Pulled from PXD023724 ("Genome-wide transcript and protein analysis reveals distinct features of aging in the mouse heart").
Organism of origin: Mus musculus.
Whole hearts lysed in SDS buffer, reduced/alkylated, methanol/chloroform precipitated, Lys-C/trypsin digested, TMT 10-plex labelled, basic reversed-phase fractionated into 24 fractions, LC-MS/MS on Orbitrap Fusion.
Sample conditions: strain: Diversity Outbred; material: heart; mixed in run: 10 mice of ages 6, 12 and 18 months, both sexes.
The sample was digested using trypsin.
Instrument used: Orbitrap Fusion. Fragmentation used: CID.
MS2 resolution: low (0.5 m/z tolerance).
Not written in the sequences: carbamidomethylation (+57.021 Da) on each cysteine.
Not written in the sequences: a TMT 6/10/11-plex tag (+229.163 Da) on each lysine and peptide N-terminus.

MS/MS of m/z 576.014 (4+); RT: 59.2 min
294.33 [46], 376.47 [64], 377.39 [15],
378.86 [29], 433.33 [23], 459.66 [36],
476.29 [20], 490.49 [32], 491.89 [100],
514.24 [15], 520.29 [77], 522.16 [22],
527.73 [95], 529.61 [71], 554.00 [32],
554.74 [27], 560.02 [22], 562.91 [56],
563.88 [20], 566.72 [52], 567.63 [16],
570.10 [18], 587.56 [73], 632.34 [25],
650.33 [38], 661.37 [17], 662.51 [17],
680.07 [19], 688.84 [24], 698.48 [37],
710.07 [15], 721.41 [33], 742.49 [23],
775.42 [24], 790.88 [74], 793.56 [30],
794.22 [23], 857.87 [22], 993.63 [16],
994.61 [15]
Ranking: unassigned
Measured neutral mass: 2300.027 Da